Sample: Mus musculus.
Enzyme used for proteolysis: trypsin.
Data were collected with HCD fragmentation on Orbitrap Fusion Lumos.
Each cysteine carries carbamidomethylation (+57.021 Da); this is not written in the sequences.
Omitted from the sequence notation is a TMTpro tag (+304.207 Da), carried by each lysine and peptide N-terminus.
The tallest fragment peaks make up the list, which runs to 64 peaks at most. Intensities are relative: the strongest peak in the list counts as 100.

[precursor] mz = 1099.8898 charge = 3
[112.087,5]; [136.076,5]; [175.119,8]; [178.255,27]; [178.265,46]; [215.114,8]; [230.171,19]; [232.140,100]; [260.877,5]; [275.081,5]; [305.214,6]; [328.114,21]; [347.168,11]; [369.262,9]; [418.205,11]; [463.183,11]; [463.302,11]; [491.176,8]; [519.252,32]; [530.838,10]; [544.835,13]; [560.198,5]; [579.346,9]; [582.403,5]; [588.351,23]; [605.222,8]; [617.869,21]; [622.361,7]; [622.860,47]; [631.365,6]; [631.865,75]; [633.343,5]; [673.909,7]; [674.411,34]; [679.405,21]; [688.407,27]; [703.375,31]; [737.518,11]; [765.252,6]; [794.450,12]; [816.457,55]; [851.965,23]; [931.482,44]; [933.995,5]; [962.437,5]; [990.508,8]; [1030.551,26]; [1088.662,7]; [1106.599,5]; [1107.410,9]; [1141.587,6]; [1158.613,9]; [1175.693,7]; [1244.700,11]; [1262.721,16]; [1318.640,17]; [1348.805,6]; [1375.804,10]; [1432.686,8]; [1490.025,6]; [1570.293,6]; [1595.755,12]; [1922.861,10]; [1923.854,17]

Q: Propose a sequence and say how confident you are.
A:
1. KSTYSSLPDDYNCQVDLALTADGR - 99%

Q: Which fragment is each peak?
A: Imm-R-NH3 at 112.087, Imm-Y at 136.076, y1 at 175.119, y2-NH3 at 215.114, y2 at 232.140, NC internal at 275.081, intact tag at 305.214, PDD internal at 328.114, y3 at 347.168, b1 2+ at 369.262, y4 at 418.205, b3 2+ at 463.302, PDDY internal at 491.176, y5 at 519.252, b4 2+ at 544.835, b5-H2O 2+ at 579.346, b5 2+ at 588.351, PDDYN internal at 605.222, b6-H2O 2+ at 622.860, b6 2+ at 631.865, b7-H2O 2+ at 679.405, b7 2+ at 688.407, y7 at 703.375, b1 at 737.518, PDDYNC internal at 765.252, b9 2+ at 794.450, y8 at 816.457, b10 2+ at 851.965, y9 at 931.482, b12 2+ at 990.508, y10 at 1030.551, b4 at 1088.662, y11-NH3 at 1141.587, y11 at 1158.613, b5 at 1175.693, b6 at 1262.721, y12 at 1318.640, b7 at 1375.804, y13 at 1432.686, y14 at 1595.755, y17 at 1922.861, y17 isotope at 1923.854